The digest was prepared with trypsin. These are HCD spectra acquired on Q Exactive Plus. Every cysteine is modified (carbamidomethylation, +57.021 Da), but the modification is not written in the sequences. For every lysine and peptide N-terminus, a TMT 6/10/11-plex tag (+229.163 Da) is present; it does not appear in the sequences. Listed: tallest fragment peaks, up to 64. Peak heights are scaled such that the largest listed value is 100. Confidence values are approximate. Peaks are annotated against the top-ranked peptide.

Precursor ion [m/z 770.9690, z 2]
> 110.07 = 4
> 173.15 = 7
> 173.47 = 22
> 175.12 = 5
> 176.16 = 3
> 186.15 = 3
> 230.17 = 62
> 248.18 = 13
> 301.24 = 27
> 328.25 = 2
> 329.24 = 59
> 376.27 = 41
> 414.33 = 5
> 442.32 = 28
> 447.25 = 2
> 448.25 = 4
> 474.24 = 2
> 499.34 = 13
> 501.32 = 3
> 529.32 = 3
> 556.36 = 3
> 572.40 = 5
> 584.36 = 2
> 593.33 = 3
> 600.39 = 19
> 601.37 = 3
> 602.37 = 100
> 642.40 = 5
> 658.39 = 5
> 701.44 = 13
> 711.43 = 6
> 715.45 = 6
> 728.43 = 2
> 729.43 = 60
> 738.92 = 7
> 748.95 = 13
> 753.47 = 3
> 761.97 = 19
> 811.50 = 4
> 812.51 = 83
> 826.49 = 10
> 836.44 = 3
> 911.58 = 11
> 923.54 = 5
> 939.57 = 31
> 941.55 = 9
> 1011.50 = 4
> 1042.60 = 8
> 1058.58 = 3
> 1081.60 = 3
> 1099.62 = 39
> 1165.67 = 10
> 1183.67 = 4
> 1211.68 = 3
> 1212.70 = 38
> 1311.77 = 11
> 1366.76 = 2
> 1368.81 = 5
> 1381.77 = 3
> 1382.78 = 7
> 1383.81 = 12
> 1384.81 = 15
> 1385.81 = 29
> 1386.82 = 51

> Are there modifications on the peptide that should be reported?
No, none.

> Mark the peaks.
{"y1 +K": 376.27, "y3 +PE": 602.37, "y4 +L": 715.45, "y5 +P": 812.51, "y6 +E": 941.55, "y7 +T": 1042.60, "y8 +G": 1099.62, "y9 +I": 1212.70, "b1 +V": 329.24, "b2 +I": 442.32, "b3 +G": 499.34, "b4 +T": 600.39, "b5 +E": 729.43, "b6 +P": 826.49, "b7 +L": 939.57, "b9 +PE": 1165.67, "y3-18": 584.36, "y6-18": 923.54, "y8-18": 1081.60, "b5-18": 711.43, "a1": 301.24, "a2": 414.33, "a4": 572.40, "a5": 701.44, "a7": 911.58, "p-18^2+": 761.97, "intact tag": 230.17}

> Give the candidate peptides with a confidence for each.
VIGTEPLPEK (prob. 0.99)